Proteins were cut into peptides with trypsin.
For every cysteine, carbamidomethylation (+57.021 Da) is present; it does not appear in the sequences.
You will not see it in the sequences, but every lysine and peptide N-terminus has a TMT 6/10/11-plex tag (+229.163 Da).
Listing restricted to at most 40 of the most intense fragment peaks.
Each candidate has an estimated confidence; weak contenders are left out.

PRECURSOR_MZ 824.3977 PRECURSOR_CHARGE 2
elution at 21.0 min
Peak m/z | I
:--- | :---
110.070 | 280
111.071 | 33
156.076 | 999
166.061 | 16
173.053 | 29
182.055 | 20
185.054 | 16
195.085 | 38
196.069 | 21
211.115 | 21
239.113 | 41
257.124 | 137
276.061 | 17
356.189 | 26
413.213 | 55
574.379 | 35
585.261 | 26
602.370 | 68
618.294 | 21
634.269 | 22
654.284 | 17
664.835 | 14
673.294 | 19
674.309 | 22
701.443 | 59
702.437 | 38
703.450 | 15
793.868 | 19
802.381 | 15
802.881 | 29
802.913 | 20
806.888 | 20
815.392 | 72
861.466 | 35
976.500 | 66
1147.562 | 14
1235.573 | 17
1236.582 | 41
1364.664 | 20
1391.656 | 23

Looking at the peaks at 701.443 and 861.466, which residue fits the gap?
Observed difference: 160.023. Matching residue: cysteine (C) with carbamidomethylation. Residue mass: 160.031.

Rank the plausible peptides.
- TTGIVCDSGDGVTH (prob. 0.99)

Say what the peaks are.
{"110.07": "immonium H", "156.08": "y1", "239.11": "y2-18", "257.12": "y2", "276.06": "int. CD", "356.19": "y3", "413.21": "y4", "585.26": "y6", "602.37": "b4", "654.28": "y7-18", "701.44": "b5", "815.39": "prec-18^2", "861.47": "b6", "976.50": "b7", "1235.57": "b10", "1391.66": "b12"}

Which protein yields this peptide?
Actin (HaLaN_01339, A0A699Y915, Haematococcus lacustris), residues 67 to 80.

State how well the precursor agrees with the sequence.
The calculated m/z comes out at 824.3959, for an error of +2.2 ppm.